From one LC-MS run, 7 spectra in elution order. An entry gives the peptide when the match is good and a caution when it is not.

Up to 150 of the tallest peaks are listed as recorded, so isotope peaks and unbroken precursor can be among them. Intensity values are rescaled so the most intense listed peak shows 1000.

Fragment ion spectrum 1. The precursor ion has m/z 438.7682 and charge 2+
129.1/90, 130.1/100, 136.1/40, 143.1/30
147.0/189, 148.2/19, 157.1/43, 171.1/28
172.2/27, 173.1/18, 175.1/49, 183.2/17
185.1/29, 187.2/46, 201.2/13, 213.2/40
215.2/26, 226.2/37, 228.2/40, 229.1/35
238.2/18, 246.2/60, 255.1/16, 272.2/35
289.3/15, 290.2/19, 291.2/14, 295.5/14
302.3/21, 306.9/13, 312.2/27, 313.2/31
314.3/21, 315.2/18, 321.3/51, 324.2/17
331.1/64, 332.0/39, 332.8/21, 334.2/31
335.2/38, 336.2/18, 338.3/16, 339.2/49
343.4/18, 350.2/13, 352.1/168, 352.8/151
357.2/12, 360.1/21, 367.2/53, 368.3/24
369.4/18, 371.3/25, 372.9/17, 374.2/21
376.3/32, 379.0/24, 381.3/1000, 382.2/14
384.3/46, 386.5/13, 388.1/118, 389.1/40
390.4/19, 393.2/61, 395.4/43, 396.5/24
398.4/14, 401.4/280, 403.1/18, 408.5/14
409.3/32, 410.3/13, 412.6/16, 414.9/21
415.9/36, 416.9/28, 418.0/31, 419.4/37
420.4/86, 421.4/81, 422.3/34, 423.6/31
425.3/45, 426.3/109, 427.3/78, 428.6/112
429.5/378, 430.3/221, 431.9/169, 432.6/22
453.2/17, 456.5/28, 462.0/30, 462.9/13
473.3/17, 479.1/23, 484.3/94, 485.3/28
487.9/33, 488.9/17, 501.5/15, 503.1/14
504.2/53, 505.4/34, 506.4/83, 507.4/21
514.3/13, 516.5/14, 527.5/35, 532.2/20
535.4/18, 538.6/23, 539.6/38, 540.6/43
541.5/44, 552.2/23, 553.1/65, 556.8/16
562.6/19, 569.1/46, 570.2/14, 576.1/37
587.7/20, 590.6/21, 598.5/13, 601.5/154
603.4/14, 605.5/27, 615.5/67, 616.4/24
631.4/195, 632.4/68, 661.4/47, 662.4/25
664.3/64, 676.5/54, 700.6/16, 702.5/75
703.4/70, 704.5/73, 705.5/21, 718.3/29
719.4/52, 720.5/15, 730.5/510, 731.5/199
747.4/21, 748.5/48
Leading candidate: DRVIFVK
Assignment confidence: 0.95
Fragment annotation: [(147.0, "y1 +K"), (246.2, "y2 +V"), (393.2, "y3 +F"), (506.4, "y4 +I"), (605.5, "y5 +V"), (381.3, "y6²⁺ +R"), (272.2, "b2 +DR"), (371.3, "b3 +V"), (484.3, "b4 +I"), (631.4, "b5 +F"), (730.5, "b6 +V"), (129.1, "y1-H2O"), (130.1, "y1-NH3"), (228.2, "y2-H2O"), (376.3, "y3-NH3"), (429.5, "parent-H2O²⁺"), (485.3, "b4 iso1"), (507.4, "y4 iso1"), (632.4, "b5 iso1"), (731.5, "b6 iso1")]

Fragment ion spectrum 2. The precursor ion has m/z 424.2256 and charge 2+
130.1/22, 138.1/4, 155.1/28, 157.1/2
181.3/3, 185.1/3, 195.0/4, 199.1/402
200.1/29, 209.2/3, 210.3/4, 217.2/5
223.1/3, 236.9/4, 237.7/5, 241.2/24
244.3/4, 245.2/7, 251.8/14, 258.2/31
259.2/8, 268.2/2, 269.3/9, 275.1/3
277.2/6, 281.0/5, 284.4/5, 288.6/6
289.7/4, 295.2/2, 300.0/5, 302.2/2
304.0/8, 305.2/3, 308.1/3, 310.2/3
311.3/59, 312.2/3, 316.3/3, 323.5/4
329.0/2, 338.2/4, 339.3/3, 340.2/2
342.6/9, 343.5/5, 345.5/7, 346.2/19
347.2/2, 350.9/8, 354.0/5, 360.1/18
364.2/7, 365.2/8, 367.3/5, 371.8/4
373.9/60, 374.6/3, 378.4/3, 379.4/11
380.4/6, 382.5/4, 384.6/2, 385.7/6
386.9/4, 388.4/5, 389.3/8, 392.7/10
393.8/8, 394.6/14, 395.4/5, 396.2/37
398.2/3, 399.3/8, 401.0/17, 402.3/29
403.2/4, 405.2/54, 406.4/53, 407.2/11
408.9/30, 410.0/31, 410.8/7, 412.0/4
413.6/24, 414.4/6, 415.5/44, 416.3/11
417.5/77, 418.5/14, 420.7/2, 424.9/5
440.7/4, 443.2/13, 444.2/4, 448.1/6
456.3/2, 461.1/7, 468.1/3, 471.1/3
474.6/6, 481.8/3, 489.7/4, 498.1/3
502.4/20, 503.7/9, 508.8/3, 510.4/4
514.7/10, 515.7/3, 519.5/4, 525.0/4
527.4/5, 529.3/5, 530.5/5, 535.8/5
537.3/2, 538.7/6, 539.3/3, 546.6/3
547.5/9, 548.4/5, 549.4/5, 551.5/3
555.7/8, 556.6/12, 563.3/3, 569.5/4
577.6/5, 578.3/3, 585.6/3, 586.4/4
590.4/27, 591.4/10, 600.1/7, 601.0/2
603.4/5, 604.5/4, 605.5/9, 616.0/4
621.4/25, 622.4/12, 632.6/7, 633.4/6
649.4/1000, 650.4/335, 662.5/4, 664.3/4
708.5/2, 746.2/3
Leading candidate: no peptide assigned

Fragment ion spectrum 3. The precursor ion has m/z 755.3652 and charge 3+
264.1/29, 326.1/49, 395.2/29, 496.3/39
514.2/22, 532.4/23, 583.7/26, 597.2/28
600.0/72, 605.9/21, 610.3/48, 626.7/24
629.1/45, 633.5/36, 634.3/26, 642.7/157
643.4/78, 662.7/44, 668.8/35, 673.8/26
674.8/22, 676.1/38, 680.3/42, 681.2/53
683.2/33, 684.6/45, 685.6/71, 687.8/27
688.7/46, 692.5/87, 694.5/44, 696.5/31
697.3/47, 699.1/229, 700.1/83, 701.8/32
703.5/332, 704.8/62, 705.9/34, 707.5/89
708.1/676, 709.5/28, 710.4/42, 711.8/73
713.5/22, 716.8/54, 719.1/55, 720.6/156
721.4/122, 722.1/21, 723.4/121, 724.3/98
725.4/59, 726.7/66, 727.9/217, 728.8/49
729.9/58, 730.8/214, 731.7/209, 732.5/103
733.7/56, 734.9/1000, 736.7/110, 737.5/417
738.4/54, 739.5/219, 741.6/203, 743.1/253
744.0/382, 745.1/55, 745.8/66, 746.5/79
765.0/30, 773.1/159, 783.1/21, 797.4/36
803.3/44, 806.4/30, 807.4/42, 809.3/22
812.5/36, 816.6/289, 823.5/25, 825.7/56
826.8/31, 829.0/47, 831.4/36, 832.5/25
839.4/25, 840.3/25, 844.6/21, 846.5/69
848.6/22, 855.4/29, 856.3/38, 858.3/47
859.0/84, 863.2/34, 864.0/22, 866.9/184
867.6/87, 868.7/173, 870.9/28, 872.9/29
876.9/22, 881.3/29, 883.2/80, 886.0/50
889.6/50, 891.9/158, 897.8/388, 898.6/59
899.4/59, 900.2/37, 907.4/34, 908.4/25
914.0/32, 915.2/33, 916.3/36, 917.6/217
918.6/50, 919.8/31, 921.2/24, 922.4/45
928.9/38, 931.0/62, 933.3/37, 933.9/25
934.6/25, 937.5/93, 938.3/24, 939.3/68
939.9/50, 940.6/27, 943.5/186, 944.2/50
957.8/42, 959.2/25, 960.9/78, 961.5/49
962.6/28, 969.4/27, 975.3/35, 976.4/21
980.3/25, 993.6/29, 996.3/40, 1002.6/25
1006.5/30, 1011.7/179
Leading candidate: ELTSTTSFLPHLQEDSAMTR
Assignment confidence: 0.80
Fragment annotation: [(680.3, "y6"), (809.3, "y7 +E"), (937.5, "y8 +Q"), (642.7, "y11²⁺ +PHL"), (773.1, "y13²⁺ +FL"), (816.6, "y14²⁺ +S"), (866.9, "y15²⁺ +T"), (917.6, "y16²⁺ +T"), (1011.7, "y18²⁺ +TS"), (938.3, "y8 iso1")]

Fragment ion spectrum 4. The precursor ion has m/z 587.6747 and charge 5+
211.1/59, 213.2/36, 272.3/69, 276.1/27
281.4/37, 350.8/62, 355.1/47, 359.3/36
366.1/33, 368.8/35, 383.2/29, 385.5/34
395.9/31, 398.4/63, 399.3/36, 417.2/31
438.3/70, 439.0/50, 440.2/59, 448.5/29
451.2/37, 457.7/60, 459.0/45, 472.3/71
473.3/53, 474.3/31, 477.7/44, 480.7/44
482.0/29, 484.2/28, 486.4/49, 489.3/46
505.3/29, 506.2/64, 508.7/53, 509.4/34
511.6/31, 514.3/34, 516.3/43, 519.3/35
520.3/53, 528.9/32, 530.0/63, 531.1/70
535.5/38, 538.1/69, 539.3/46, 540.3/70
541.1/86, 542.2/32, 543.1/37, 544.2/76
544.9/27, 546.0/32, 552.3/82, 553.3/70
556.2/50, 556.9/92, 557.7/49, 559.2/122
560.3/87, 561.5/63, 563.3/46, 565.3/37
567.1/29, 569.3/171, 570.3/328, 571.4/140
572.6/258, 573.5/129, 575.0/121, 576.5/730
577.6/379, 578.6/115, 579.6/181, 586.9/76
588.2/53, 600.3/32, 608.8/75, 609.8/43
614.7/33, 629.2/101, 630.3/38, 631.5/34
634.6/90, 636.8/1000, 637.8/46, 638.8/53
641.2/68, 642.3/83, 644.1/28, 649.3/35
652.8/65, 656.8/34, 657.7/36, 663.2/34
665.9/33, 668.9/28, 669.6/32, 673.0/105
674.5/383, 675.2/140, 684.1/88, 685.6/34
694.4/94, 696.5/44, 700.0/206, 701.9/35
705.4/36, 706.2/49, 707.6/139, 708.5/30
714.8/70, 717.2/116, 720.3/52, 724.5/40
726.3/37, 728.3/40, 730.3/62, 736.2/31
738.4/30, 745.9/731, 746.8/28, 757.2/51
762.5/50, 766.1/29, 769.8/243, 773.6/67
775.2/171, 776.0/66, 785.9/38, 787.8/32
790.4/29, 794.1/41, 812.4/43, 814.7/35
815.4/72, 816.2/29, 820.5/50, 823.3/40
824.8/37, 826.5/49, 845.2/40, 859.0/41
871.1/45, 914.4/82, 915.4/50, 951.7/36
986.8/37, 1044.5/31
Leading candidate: none found

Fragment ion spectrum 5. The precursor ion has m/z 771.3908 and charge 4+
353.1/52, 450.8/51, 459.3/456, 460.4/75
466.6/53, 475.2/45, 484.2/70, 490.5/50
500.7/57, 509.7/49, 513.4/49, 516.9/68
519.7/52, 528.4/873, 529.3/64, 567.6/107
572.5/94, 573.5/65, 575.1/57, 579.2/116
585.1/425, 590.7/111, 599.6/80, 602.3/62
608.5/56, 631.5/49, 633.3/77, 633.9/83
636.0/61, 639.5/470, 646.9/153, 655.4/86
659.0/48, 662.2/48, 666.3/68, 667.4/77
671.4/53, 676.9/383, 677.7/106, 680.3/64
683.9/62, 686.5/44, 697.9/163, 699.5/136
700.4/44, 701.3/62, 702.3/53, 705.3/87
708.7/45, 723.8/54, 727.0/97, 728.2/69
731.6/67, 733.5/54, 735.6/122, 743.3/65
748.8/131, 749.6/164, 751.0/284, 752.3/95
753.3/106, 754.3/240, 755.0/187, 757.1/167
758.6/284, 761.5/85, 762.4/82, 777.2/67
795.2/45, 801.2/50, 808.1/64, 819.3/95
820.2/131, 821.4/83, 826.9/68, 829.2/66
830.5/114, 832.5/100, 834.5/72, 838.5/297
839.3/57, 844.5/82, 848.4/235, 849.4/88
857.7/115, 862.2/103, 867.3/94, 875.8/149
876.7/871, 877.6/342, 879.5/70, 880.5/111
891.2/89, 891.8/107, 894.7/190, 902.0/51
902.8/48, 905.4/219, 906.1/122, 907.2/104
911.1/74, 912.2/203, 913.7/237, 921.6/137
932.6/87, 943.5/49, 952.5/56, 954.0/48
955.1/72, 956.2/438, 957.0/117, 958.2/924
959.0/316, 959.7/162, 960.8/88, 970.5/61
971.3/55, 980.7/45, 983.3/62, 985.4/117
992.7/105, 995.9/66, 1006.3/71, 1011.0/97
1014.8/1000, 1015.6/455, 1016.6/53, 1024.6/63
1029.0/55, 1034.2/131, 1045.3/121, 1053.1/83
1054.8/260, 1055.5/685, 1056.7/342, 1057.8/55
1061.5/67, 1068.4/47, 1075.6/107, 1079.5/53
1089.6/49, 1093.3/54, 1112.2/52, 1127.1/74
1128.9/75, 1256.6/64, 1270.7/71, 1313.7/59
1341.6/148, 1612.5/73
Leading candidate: RTGIQELGHNWC[Carbamidomethyl]WLYLPGAEELGINR
Assignment confidence: 0.95
Fragment annotation: [(459.3, "y4"), (572.5, "y5 +L"), (701.3, "y6 +E"), (830.5, "y7 +E"), (1055.5, "y10 +PGA"), (992.7, "b9"), (646.9, "b11²⁺ +NW"), (727.0, "b12²⁺ +C[Carbamidomethyl]"), (820.2, "b13²⁺ +W"), (876.7, "b14²⁺ +L"), (958.2, "b15²⁺ +Y"), (1014.8, "b16²⁺ +L"), (676.9, "b16³⁺"), (1127.1, "b19²⁺ +PGA"), (1341.6, "b23²⁺"), (894.7, "b23³⁺"), (667.4, "b6-H2O"), (838.5, "b8-NH3"), (528.4, "y10²⁺ or a5"), (460.4, "y4 iso1"), (839.3, "b8-NH3 iso1")]

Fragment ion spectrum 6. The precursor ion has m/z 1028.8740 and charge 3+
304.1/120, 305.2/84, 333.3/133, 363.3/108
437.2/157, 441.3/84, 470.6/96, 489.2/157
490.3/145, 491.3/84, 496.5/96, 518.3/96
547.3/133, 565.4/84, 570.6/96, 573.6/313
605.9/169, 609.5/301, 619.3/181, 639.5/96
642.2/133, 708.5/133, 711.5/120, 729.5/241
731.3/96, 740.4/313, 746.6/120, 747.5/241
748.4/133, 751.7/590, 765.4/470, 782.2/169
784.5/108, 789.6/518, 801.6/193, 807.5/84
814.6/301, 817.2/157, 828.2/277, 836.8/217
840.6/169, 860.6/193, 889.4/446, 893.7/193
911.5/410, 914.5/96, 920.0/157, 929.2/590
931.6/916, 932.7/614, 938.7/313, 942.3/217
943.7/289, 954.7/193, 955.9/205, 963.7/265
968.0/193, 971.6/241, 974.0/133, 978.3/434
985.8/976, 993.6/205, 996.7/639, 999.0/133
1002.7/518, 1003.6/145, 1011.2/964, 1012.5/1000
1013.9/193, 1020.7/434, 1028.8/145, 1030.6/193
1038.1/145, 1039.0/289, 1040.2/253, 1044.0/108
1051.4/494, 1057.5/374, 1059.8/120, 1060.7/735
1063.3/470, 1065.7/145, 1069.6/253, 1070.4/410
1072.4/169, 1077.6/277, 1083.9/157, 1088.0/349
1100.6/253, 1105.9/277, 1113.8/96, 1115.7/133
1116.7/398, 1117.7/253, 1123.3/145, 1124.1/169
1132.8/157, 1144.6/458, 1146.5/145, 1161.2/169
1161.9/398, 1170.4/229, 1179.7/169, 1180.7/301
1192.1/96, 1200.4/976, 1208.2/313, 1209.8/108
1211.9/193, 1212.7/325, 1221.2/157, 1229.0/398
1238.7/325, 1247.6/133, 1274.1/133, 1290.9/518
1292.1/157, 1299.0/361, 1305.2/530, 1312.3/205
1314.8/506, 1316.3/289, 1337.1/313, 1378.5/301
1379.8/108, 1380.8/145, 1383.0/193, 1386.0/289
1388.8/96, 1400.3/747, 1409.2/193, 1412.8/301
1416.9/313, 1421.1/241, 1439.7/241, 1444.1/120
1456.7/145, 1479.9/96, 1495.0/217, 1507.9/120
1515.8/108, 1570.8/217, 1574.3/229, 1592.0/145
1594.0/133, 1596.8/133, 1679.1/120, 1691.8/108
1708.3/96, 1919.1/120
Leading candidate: GQTPFLELVGTHLTFTNILAALQEGEER
Assignment confidence: 0.65
Fragment annotation: [(619.3, "y5"), (747.5, "y6 +Q"), (860.6, "y7 +L"), (931.6, "y8 +A"), (1002.7, "y9 +A"), (1115.7, "y10 +L"), (1229.0, "y11 +I"), (1444.1, "y13 +TN"), (1691.8, "y15 +TF"), (971.6, "y17²⁺ +HL"), (1495.0, "b14"), (929.2, "b17²⁺ +FTN"), (1077.6, "b20²⁺ +ILA"), (985.8, "b18²⁺ or b9"), (748.4, "y6 iso1"), (932.7, "y8 iso1"), (1003.6, "y9 iso1")]

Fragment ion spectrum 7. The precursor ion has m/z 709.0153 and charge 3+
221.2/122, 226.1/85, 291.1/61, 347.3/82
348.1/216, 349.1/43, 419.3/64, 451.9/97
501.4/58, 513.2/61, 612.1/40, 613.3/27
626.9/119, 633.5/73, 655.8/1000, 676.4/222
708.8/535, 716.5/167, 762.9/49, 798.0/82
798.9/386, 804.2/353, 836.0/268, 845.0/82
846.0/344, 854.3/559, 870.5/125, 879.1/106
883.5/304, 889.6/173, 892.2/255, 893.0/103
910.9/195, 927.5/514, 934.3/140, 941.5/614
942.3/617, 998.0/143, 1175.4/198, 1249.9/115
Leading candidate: unidentified

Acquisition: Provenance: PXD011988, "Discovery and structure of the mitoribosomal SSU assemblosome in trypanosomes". Sample species: Trypanosoma brucei brucei TREU927. The sample: strain: TREU927; material: affinity-purified mitoribosomal small subunit assembly intermediate. Proteins were proteolysed with trypsin. Acquisition was done on LTQ Orbitrap Elite. Fragments were measured at unit resolution, so match them within 0.5 m/z.